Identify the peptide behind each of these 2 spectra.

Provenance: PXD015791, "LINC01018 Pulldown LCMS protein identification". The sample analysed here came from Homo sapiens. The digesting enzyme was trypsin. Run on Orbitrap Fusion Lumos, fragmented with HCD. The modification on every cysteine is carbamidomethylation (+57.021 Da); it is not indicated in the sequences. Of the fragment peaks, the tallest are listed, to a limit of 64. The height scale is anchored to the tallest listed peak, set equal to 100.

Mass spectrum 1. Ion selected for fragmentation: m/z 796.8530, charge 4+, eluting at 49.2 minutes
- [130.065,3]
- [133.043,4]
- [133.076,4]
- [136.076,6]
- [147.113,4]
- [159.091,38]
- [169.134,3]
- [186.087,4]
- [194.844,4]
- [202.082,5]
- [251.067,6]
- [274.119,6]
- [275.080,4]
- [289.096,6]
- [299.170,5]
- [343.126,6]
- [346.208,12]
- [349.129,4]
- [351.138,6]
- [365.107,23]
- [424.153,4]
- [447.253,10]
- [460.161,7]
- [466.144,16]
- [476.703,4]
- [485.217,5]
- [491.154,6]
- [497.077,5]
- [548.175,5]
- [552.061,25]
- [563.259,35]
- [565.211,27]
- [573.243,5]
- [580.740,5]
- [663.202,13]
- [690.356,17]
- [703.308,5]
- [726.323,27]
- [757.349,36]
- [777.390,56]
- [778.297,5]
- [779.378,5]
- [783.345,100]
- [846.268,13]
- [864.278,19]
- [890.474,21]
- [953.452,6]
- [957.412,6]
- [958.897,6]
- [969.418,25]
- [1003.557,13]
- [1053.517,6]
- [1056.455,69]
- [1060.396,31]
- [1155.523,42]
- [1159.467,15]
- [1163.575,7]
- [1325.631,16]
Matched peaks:
y7	783.345
y9	1056.455
y10	1155.523
W immonium	159.091
y5	563.259
b11	1060.396
y6	726.323
y8	969.418
b9	864.278
y12	1325.631
b12	1159.467
b6	663.202
b9-H2O	846.268
y3	346.208
int CNGQ	460.161
Y immonium	136.076
b4	491.154
int CQ	289.096
int SW	274.119
int SGG	202.082
y8^2	485.217
int GQL	299.170
b5	548.175
y8-NH3^2	476.703
y1	147.113
int CN	275.080
int QG	186.087
C(cam) immonium	133.043
Candidate sequences:
* DSCQGDSGGPVVCNGQLQGIVSWGYGCAQK 99%
Share of listed intensity explained: 60%
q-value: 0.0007
Stretches of unproven order: D1-Q4, S7-G9, P10-V11, C13-Q18, G19-I20, G26-C27, A28-Q29

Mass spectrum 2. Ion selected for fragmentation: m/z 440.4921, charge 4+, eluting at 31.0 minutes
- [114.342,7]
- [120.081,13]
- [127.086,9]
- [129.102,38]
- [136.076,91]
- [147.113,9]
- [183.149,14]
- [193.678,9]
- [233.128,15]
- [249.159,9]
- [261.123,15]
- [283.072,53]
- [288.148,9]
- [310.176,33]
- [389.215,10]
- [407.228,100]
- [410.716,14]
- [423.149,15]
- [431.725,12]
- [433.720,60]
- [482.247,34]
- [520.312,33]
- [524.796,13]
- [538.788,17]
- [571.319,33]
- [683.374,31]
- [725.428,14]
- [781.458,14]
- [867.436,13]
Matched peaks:
y3	407.228
Y immonium	136.076
b9^2	433.720
b2^2	129.102
b10^2	482.247
y4	520.312
y2	310.176
y5	683.374
b11^2	538.788
int PY	261.123
int PY-CO	233.128
y3-H2O	389.215
y1	147.113
Candidate sequences:
* KKGPPDADGPLYLPYK 99%
Share of listed intensity explained: 66%
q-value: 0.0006
Protein match: Isoform 2 of Ribosome-binding protein 1 (RRBP1, Q9P2E9-3)
Stretches of unproven order: G3-G9